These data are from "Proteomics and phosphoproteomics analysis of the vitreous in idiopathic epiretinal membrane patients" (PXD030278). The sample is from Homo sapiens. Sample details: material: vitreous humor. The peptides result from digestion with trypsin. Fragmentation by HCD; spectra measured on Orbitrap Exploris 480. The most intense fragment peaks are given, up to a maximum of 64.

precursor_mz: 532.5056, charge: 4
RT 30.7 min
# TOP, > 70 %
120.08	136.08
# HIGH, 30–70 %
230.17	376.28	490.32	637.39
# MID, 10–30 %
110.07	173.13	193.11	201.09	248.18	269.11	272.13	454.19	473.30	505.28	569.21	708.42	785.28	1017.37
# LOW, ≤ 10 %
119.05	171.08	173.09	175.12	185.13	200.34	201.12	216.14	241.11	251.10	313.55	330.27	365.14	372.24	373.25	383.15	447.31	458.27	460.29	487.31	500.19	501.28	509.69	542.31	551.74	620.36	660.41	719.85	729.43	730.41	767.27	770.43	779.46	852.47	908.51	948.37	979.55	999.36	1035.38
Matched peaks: 110.07 imm H, 120.08 imm F, 136.08 imm Y, 173.09 int. AE-CO, 173.13 int. SI-CO, 185.13 int. IA, 201.09 int. AE, 201.12 int. SI, 230.17 intact tag, 241.11 a2, 251.10 int. YS, 269.11 b2, 272.13 int. AEA, 365.14 b3-H2O, 376.28 y1, 383.15 b3, 454.19 b4, 473.30 y2-NH3, 490.32 y2, 509.69 b9-NH3++, 569.21 b5, 620.36 y3-NH3, 637.39 y3, 708.42 y4, 767.27 b7-H2O, 779.46 y5, 785.28 b7, 908.51 y6, 979.55 y7, 1017.37 b9-H2O, 1035.38 b9
Suggested sequence: HMNADTDYSIAEAAFNK[TMT6plex], firm
PTMs: a TMT 6/10/11-plex tag on K17; Chemical formula: C89[13C]4H140N23[15N]O31S; Theoretical neutral mass: 2125.9942 Da; Error: -0.4 ppm; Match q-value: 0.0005; From protein: Maltose/maltodextrin-binding periplasmic protein (malE, P0AEX9); Precursor neutral mass: 2125.993 Da; Order not fixed by the main ion series: H1-M2, T6-D7, Y8-S9